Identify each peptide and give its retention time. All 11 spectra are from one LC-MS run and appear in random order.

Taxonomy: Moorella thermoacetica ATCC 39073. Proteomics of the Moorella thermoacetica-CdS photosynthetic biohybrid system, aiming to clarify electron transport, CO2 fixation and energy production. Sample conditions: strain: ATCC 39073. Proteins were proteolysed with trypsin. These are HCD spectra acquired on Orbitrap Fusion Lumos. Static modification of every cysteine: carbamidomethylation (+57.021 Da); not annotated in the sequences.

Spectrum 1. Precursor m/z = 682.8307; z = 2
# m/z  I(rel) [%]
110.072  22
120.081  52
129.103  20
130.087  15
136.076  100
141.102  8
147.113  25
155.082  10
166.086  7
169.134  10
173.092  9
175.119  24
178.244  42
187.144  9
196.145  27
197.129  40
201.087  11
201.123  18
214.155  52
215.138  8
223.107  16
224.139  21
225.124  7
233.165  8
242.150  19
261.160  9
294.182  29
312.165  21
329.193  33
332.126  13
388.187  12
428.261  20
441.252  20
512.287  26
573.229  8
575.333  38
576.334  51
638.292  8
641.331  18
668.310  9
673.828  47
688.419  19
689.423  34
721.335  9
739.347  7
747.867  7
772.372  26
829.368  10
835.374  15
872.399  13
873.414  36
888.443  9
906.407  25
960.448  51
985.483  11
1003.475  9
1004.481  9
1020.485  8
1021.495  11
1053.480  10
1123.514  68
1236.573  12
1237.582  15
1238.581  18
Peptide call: QLYSTMEAFFK 0.99
Interpreted peaks:
120.081: imm. F
129.103: y1-H2O
130.087: y1-NH3
136.076: imm. Y
147.113: y1
173.092: internal-EA-CO
201.087: internal-EA
214.155: a2
224.139: b2-H2O
225.124: b2-NH3
242.150: b2
294.182: y2
312.165: y5-H2O++
332.126: internal-MEA
388.187: b3-NH3
441.252: y3
512.287: y4
641.331: y5
673.828: parent-H2O++
772.372: y6
835.374: b7-H2O
873.414: y7
906.407: b8-H2O
960.448: y8
1053.480: b9-H2O
1123.514: y9
Recorded at 96.5 min

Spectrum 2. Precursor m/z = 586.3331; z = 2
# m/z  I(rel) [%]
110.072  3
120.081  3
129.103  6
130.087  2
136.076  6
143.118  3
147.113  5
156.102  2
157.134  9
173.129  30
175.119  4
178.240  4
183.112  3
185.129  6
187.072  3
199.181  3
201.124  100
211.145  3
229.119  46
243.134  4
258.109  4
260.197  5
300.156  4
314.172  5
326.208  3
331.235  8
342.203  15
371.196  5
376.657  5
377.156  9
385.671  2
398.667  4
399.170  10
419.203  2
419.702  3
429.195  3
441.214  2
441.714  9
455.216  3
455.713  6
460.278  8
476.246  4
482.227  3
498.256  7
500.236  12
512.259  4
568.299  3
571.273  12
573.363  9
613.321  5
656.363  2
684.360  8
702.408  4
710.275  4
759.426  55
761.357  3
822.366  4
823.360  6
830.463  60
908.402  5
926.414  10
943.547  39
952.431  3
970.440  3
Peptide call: DILAGEIEAIK 0.99
Interpreted peaks:
129.103: y1-H2O
130.087: y1-NH3
147.113: y1
157.134: internal-LA-CO
185.129: internal-LA
187.072: internal-GE
201.124: a2
229.119: b2
243.134: internal-EI
258.109: internal-AGE
260.197: y2
300.156: internal-GEI
314.172: internal-IEA
331.235: y3
342.203: b3
371.196: internal-LAGE
460.278: y4
573.363: y5
702.408: y6
759.426: y7
830.463: y8
943.547: y9
Recorded at 81.8 min

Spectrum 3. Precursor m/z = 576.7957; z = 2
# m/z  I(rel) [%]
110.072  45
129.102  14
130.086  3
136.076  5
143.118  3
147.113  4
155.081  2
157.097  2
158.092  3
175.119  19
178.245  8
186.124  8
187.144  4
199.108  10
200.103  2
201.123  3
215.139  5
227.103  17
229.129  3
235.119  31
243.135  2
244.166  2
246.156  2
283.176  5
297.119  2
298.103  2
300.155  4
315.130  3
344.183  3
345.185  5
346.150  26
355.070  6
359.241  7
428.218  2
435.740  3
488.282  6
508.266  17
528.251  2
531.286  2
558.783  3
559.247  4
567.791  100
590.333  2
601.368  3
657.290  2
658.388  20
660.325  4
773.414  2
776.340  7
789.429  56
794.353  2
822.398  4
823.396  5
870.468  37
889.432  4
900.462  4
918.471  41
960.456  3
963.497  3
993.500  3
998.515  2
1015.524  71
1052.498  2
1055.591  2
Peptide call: HPEMGIEIAR 0.99
Interpreted peaks:
110.072: imm. H
158.092: y1-NH3
175.119: y1
199.108: internal-PE-CO
215.139: internal-IE-CO
227.103: internal-PE
229.129: y2-NH3
235.119: b2
243.135: internal-IE
246.156: y2
300.155: internal-GIE
346.150: b3-H2O
359.241: y3
488.282: y4
508.266: y9++
528.251: internal-PEMGI
567.791: parent-H2O++
601.368: y5
657.290: internal-PEMGIE
658.388: y6
776.340: b7-H2O
789.429: y7
794.353: b7
889.432: b8-H2O
900.462: y8-H2O
918.471: y8
960.456: b9-H2O
1015.524: y9
Recorded at 32.2 min

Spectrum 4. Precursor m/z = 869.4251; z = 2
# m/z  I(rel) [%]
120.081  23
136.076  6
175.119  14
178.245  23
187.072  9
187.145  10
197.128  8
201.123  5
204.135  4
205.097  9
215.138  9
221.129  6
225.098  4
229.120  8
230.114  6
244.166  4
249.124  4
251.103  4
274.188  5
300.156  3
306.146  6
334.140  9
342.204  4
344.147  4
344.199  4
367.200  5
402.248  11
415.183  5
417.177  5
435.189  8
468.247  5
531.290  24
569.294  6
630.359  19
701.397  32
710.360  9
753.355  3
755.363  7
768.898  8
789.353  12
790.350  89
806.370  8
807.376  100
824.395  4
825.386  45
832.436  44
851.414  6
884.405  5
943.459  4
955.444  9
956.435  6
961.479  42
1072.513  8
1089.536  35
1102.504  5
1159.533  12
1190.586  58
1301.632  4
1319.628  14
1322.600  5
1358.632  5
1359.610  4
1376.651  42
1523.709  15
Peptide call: LTFGETQEMAVEQVR 0.99
Interpreted peaks:
120.081: imm. F
175.119: y1
187.072: internal-GE
187.145: a2
197.128: b2-H2O
201.123: internal-VE-CO
205.097: internal-FG
215.138: b2
221.129: internal-TF-CO
229.120: internal-VE
230.114: internal-TQ
249.124: internal-TF
274.188: y2
300.156: internal-AVE
306.146: internal-TFG
334.140: internal-FGE
344.199: b3-H2O
402.248: y3
435.189: internal-TFGE
531.290: y4
630.359: y5
701.397: y6
753.355: y13-H2O++
832.436: y7
961.479: y8
1072.513: y9-NH3
1089.536: y9
1190.586: y10
1319.628: y11
1358.632: y12-H2O
1376.651: y12
1523.709: y13
Recorded at 72.0 min

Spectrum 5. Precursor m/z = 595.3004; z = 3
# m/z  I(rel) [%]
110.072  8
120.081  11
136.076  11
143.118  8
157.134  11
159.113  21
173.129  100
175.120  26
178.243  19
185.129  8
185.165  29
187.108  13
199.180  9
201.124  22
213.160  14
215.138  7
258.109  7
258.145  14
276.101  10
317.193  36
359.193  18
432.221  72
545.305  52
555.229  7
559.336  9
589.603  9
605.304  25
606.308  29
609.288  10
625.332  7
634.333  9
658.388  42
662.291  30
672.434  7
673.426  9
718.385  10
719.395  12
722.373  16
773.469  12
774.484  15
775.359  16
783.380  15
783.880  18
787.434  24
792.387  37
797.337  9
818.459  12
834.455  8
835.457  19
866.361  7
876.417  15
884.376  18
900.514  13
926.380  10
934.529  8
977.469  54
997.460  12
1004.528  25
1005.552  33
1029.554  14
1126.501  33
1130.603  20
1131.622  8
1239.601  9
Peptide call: SLDNSHTELELIDAAR 0.99
Interpreted peaks:
110.072: imm. H
173.129: a2
175.120: y1
201.124: b2
258.109: internal-DAA
317.193: y3
432.221: y4
545.305: y5
625.332: y11-H2O++
634.333: y11++
658.388: y6
783.380: y14-H2O++
783.880: y14-NH3++
787.434: y7
792.387: y14++
866.361: b8-H2O
884.376: b8
900.514: y8
997.460: b9
1029.554: y9
1126.501: b10
1130.603: y10
Recorded at 65.2 min

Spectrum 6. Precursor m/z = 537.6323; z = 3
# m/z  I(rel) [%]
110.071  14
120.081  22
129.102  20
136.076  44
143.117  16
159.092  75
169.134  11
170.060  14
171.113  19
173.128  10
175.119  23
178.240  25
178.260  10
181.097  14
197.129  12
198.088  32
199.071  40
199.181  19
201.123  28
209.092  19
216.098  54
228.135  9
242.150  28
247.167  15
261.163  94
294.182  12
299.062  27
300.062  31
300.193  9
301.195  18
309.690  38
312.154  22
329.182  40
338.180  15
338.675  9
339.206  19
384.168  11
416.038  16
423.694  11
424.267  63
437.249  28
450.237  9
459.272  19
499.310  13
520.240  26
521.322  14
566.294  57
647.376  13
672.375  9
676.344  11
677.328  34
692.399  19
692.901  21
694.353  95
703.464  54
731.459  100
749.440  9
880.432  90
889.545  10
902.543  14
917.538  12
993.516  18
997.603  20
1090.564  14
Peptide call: GRPLPPLWQEVYR 0.99
Interpreted peaks:
136.076: imm. Y
159.092: imm. W
175.119: y1
261.163: b5++
309.690: b6++
338.180: y2
338.675: y5-H2O++
424.267: b4
437.249: y3
459.272: b8++
520.240: internal-QEVY
521.322: b5
566.294: y4
676.344: y5-H2O
677.328: y5-NH3
694.353: y5
703.464: a7
731.459: b7
880.432: y6
889.545: a8
917.538: b8
993.516: y7
1090.564: y8
Recorded at 72.2 min

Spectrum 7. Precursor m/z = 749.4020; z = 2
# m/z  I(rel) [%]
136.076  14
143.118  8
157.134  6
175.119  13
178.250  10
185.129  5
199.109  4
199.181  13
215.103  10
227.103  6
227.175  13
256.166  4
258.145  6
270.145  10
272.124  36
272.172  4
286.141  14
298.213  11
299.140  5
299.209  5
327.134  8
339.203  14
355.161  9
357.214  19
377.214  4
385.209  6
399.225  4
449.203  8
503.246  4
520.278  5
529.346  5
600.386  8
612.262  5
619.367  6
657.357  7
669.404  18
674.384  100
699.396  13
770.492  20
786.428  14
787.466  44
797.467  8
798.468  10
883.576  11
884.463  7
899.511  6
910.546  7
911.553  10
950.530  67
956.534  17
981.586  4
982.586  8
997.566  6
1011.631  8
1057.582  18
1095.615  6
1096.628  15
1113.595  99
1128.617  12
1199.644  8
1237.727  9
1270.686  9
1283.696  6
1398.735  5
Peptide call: VDGIYYLPSITTR 0.99
Interpreted peaks:
136.076: imm. Y
175.119: y1
215.103: b2
272.124: b3
286.141: internal-DGI
299.140: internal-YY-CO
327.134: internal-YY
357.214: a4
377.214: y3
385.209: b4
399.225: internal-PSIT
449.203: internal-DGIY
657.357: y6-NH3
674.384: y6
787.466: y7
950.530: y8
1113.595: y9
1283.696: y11
1398.735: y12
Further peaks fit a co-eluting peptide: SSLLNAIQPGLNLR/2 at m/z 748.43, with y6 669.404, y7 797.467, y8 910.546, y9 981.586
Recorded at 86.4 min

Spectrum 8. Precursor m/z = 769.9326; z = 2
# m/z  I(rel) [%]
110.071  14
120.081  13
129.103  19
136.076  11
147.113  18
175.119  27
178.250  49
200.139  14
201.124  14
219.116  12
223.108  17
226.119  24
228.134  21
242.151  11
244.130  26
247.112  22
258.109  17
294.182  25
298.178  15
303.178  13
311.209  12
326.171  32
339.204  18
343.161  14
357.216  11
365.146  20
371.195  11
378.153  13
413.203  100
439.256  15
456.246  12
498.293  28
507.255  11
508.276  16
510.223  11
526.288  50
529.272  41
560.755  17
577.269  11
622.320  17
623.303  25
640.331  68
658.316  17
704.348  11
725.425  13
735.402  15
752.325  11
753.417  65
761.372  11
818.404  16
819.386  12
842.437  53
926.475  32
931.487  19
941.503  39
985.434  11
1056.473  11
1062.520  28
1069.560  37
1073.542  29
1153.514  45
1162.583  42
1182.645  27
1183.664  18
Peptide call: AATILQVAIEPEGAR 0.99
Interpreted peaks:
175.119: y1
226.119: b3-H2O
244.130: b3
258.109: internal-EGA
303.178: y3
339.204: b4-H2O
357.216: b4
529.272: y5
658.316: y6
842.437: y8
941.503: y9
1069.560: y10
1182.645: y11
Recorded at 74.5 min

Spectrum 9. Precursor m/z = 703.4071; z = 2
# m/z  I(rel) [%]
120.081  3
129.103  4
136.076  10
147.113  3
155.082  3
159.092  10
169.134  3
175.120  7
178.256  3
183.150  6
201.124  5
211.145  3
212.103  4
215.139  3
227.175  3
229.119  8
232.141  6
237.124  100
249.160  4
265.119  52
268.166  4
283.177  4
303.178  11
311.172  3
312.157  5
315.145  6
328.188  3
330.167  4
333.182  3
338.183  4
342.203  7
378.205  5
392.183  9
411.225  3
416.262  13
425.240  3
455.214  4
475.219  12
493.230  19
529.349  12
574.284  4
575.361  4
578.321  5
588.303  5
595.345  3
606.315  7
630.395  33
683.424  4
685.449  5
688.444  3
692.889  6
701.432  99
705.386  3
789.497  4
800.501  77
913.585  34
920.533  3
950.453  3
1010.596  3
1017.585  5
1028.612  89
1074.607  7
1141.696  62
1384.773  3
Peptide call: TYIDLVATLIAGR 0.99
Interpreted peaks:
136.076: imm. Y
175.120: y1
201.124: internal-ID-CO
215.139: internal-TL
227.175: internal-LI
229.119: internal-ID
232.141: y2
237.124: a2
265.119: b2
303.178: y3
328.188: internal-DLV
342.203: internal-IDL
378.205: b3
392.183: internal-YID
416.262: y4
475.219: b4-H2O
493.230: b4
529.349: y5
578.321: a5
588.303: b5-H2O
606.315: b5
630.395: y6
683.424: y7-H2O
701.432: y7
705.386: b6
800.501: y8
913.585: y9
1010.596: y10-H2O
1028.612: y10
1141.696: y11
Recorded at 107.5 min

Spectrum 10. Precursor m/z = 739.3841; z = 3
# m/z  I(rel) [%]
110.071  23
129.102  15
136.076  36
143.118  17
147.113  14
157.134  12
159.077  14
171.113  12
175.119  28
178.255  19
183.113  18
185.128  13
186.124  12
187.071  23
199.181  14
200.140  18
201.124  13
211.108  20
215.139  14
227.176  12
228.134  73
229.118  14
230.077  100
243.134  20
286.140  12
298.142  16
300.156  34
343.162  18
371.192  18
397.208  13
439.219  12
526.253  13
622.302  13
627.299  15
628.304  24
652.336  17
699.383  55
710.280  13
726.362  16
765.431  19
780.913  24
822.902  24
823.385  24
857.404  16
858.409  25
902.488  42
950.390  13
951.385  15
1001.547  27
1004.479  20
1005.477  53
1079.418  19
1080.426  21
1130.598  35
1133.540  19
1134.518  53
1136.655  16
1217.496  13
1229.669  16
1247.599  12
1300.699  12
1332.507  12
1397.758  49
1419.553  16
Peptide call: DALAAVDYPAVEVHLSNIYR 0.99
Interpreted peaks:
110.071: imm. H
136.076: imm. Y
159.077: a2
175.119: y1
187.071: b2
286.140: internal-AVD
300.156: b3
371.192: b4
397.208: internal-PAVE
652.336: y5
699.383: y12++
726.362: b14++
765.431: y6
780.913: y13++
902.488: y7
1001.547: y8
1130.598: y9
1229.669: y10
1300.699: y11
1397.758: y12
Recorded at 94.0 min

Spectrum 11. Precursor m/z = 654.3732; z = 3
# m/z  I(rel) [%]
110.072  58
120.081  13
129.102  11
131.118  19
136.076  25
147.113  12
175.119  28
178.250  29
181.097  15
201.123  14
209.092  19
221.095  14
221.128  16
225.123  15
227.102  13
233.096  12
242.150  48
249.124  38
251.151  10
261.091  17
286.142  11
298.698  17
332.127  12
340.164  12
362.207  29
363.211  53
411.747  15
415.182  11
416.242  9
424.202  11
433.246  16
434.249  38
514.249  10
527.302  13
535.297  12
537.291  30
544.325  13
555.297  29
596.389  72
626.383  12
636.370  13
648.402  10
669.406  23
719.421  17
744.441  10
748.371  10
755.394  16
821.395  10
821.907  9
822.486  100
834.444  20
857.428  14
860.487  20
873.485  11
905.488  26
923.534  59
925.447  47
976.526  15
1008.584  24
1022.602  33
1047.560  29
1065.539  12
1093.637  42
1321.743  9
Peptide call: LQVEGLDIAVTPEPPVKR 0.99
Interpreted peaks:
175.119: y1
225.123: b2-NH3
242.150: b2
286.142: internal-VEG
298.698: y5++
411.747: y7++
415.182: internal-EGLD
596.389: y5
755.394: b7
822.486: y7
860.487: y16++
923.534: y8
1022.602: y9
1093.637: y10
1321.743: y12
Recorded at 75.1 min